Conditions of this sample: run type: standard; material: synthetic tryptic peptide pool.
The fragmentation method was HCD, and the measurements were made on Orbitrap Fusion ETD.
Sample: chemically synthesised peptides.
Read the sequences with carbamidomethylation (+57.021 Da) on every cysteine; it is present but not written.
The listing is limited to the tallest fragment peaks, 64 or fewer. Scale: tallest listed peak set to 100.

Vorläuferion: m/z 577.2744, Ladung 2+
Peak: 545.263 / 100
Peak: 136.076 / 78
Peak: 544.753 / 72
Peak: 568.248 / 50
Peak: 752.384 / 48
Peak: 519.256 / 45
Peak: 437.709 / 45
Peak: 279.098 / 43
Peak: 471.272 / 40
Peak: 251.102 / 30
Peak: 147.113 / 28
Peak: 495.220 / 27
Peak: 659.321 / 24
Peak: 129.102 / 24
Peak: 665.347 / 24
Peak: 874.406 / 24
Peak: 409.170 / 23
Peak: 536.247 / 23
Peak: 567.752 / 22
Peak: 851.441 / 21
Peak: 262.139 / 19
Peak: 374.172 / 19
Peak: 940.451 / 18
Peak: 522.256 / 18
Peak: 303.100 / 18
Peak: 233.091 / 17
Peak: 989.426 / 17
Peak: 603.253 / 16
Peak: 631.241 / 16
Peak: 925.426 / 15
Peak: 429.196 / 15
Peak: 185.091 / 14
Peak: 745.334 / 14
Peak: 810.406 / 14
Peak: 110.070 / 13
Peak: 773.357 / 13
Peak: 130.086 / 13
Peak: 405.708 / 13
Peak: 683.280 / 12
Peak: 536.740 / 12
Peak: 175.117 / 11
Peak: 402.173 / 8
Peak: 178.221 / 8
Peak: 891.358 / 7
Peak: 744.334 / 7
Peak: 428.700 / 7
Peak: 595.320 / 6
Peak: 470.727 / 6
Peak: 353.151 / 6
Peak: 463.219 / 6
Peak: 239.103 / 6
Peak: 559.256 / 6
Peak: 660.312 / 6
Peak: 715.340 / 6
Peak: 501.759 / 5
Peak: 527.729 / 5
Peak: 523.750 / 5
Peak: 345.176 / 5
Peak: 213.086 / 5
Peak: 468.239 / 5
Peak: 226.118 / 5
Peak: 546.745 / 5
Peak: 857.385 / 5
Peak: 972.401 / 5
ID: (ac)-MEVSGHPQAR
How sure: 99%
PTMs: acetylation on the N-terminus
Theoretical neutral mass: 1152.5346 Da
Intensity explained: 22%
Bond coverage: 5 of 9
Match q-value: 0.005
Precursor neutral mass: 1152.534 Da
Order taken from the database: M1-E2, G5-H6, P7-A9
Matched peaks: 175.117 -> y1 +R; 471.272 -> y4 +PQA; 665.347 -> y6 +GH; 752.384 -> y7 +S; 851.441 -> y8 +V; 303.100 -> b2 +(ac)-ME; 402.173 -> b3 +V; 683.280 -> b6 +SGH; 891.358 -> b8-NH3; 374.172 -> a3; 568.248 -> parent-H2O++; 110.070 -> immonium H